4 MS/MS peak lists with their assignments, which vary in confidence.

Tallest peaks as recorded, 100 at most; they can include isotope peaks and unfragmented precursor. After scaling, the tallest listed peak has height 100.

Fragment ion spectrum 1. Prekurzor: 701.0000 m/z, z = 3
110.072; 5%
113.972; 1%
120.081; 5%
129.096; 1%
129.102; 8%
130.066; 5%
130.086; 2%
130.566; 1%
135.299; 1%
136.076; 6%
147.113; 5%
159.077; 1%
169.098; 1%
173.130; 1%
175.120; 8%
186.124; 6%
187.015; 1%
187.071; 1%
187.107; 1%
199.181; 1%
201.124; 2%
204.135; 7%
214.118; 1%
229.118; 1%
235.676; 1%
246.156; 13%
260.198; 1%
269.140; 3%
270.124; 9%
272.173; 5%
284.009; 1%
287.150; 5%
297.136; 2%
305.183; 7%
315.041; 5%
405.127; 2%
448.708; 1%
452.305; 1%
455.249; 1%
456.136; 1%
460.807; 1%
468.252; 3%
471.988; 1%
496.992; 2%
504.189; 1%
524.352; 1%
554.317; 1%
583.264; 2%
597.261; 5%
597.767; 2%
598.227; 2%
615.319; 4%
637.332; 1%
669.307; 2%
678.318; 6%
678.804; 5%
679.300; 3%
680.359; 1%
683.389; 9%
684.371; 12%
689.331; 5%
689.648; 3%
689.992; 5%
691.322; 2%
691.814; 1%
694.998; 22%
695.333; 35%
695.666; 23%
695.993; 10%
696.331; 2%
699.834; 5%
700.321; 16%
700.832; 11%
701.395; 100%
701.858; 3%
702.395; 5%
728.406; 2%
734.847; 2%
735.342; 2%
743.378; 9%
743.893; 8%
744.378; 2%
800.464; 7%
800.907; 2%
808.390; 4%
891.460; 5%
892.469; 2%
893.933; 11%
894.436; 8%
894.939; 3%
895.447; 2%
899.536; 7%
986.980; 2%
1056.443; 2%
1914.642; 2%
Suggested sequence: QWGEDGRPFHYLFYTGK
How sure: 99%
Other candidates: none
Explained intensity: 42% | Taxon: Homo sapiens | Measured neutral mass: 2099.978 Da
Peak identities: y1 147.11 | y2 204.14 | y3 305.18 | y4 468.25 | y5 615.32 | y6 728.41 | y7 891.46 | y12++ 743.38 | y13++ 800.91 | y15++ 893.93 | y16++ 986.98 | y1-H2O 129.10 | y1-NH3 130.09 | y2-H2O 186.12 | y2-NH3 187.11 | b2-H2O 297.14 | b5-H2O 598.23 | b9-NH3 1056.44 | b10-NH3++ 597.26 | b11-NH3++ 678.80 | b12-H2O++ 734.85 | b13-H2O++ 808.39 | a2 287.15 | precursor-H2O+++ 695.00 | precursor-NH3+++ 695.33 | int. TG 159.08 | int. GE 187.07 | imm H 110.07 | imm F 120.08 | imm Y 136.08 | b10-NH3++ M+1 597.77 | b11-NH3++ M+1 679.30 | precursor-NH3+++ M+1 695.67 | b12-H2O++ M+1 735.34 | y7 M+1 892.47 | y15++ M+1 894.44 | y15++ M+2 894.94 | y15++ M+3 895.45

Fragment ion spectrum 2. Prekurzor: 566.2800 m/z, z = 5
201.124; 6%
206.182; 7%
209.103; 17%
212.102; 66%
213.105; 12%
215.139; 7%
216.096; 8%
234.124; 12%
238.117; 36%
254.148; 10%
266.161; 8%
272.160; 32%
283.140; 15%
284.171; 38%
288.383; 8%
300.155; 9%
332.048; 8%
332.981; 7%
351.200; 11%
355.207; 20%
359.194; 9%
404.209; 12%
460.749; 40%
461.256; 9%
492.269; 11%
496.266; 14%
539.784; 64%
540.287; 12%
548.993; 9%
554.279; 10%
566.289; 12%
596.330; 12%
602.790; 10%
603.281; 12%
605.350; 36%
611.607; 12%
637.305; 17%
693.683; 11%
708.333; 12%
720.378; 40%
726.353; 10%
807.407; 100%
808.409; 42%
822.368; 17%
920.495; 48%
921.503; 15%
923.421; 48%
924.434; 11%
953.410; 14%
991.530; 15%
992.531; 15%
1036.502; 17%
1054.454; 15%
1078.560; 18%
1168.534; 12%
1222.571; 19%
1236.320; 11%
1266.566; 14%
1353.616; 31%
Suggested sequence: DALTNAVAHVDDMPN(+0.98)ALSALSDLHAHK
How sure: 65%
Other candidates: DALTNAVAHVDDMPNALSALSDLHAHK at M+1 (confidence 30%)
Taxon: Homo sapiens | Measured neutral mass: 2826.364 Da
Peak identities, taking the likeliest candidate: y2 284.17 | y3 355.21 | y4 492.27 | y5 605.35 | y6 720.38 | y7 807.41 | y7++ 404.21 | y8 920.50 | y8++ 460.75 | y9 991.53 | y9++ 496.27 | y10 1078.56 | y10++ 539.78 | y11++ 596.33 | y19++ 1036.50 | b3 300.16 | b10 992.53 | b11++ 554.28 | b12 1222.57 | b13 1353.62 | b23++ 1168.53 | y2-H2O 266.16 | b12-H2O++ 602.79 | b12-NH3++ 603.28 | a3 272.16 | int. LS 201.12 | int. AH 209.10 | int. LT 215.14 | int. TN 216.10 | int. SALS 359.19 | y10++ M+1 540.29 | y7 M+1 808.41 | y8 M+1 921.50

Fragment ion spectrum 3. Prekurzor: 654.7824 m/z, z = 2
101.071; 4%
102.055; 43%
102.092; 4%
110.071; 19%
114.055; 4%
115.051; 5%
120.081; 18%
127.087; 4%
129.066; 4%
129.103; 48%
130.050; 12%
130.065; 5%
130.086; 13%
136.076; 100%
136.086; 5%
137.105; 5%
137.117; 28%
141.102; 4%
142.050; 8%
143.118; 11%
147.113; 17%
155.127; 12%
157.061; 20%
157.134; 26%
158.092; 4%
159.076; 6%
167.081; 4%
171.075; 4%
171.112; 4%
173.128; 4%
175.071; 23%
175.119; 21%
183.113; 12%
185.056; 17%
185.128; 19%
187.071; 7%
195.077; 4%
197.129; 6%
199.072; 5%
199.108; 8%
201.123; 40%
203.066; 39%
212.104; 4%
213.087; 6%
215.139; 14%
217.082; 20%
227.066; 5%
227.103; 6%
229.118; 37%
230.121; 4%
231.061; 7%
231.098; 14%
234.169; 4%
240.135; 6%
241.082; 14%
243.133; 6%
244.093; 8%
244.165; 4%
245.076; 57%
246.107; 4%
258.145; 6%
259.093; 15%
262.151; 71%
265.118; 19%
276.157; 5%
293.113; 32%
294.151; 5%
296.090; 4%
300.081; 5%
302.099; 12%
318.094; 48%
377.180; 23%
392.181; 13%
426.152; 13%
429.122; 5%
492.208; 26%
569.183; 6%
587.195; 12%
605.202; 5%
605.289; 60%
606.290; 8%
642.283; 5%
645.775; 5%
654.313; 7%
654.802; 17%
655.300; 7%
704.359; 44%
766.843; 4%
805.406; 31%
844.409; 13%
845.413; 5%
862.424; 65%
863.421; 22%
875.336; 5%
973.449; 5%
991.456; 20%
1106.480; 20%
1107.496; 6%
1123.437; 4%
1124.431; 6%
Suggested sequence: SDDEGTVLDDSR
How sure: 99%
Other candidates: none
Explained intensity: 43% | Taxon: Homo sapiens | Measured neutral mass: 1307.550 Da
Peak identities: y1 175.12 | y2 262.15 | y3 377.18 | y4 492.21 | y5 605.29 | y6 704.36 | y7 805.41 | y8 862.42 | y9 991.46 | y10 1106.48 | b2 203.07 | b3 318.09 | b6 605.20 | y1-NH3 158.09 | y8-H2O 844.41 | y9-H2O 973.45 | b2-H2O 185.06 | b3-H2O 300.08 | b4-H2O 429.12 | b6-H2O 587.20 | a2 175.07 | precursor-H2O++ 645.78 | int. GTV-H2O 240.14 | int. GTV 258.15 | int. DEG 302.10 | imm E 102.06 | y5 M+1 606.29 | y8-H2O M+1 845.41 | y8 M+1 863.42

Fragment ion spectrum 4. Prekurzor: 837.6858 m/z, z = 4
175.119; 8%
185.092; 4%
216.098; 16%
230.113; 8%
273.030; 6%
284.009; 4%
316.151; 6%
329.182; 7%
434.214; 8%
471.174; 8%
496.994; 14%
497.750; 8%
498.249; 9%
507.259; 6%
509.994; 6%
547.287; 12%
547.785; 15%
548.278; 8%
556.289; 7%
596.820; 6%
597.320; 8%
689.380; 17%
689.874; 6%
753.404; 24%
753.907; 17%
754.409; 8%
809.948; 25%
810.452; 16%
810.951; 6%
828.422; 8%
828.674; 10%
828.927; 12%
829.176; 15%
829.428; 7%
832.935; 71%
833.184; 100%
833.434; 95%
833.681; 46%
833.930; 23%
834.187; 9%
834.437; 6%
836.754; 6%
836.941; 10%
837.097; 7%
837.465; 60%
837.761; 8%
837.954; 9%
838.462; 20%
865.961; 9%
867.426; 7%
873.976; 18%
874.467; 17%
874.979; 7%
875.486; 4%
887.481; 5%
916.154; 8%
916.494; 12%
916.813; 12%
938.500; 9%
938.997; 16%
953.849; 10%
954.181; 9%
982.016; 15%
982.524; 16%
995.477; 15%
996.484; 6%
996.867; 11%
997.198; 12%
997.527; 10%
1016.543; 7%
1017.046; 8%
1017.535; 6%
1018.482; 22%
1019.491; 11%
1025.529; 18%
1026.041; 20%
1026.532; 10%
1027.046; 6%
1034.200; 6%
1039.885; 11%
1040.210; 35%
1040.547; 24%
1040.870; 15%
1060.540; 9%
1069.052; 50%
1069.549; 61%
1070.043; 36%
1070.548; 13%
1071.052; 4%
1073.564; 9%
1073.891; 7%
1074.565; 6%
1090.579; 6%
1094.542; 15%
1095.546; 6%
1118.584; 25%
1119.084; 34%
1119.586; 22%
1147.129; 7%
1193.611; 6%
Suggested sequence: QTEELNK(+42.01)QVVSSSEQLQSYQAEIIELRR
How sure: 80%
Other candidates: (+42.01)-QTEELNKQVVSSSEQLQSYQAEIIELRR (confidence 5%)
Measured neutral mass: 3346.714 Da
Peak identities, taking the likeliest candidate: y1 175.12 | y11++ 689.38 | y12++ 753.40 | y13++ 809.95 | y14++ 873.98 | y15++ 938.50 | y16++ 982.02 | y17++ 1025.53 | y18++ 1069.05 | y19++ 1118.58 | y26+++ 1040.21 | b2 230.11 | y18-NH3++ 1060.54 | b4-NH3 471.17 | b7-H2O 867.43 | b7-H2O++ 434.21 | b8-H2O 995.48 | b8-H2O++ 498.25 | b9-H2O 1094.54 | b9-H2O++ 547.79 | b9-NH3++ 548.28 | b10-H2O 1193.61 | b10-H2O++ 597.32 | precursor-H2O++++ 833.18 | precursor-NH3++++ 833.43 | int. QS 216.10 | int. LQS 329.18 | y12++ M+1 753.91 | y12++ M+2 754.41 | y13++ M+1 810.45 | y13++ M+2 810.95 | precursor-NH3++++ M+1 833.68 | precursor-NH3++++ M+2 833.93 | precursor-NH3++++ M+3 834.19 | y15++ M+1 939.00 | y16++ M+1 982.52 | b8-H2O M+1 996.48 | y26+++ M+1 1040.55 | y18++ M+1 1069.55 | y18++ M+2 1070.04 | y18++ M+3 1070.55 | b9-H2O M+1 1095.55 | y19++ M+1 1119.08 | y19++ M+2 1119.59

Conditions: Taxonomy: Homo sapiens. Tandem mass spectra were obtained by HCD.